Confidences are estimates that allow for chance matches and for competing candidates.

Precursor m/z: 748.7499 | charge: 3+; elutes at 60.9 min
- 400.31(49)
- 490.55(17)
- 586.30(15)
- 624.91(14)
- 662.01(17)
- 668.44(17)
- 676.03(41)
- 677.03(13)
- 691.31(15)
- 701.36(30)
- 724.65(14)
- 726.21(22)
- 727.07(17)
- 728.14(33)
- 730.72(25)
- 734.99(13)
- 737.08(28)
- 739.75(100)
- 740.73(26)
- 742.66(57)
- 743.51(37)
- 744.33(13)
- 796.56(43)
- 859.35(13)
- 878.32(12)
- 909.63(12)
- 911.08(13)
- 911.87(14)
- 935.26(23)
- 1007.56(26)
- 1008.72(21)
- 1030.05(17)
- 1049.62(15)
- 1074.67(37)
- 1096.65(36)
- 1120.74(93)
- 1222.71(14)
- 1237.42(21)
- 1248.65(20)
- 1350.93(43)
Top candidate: IVNIASVVGLVGNVGQANYSAAK
How sure: 60%
Other contenders: none of these - 40%
Peak identities:
y9	909.63
b14++	668.44
b19++	935.26
b22++	1049.62
y21-H2O++	1007.56
y15++ or y7	724.65
b8 or b17++	796.56
precursor-H2O+++	742.66

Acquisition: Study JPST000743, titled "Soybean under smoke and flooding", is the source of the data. Cleaved with trypsin. Recorded on LTQ Orbitrap. Fragment tolerance: 0.5 m/z.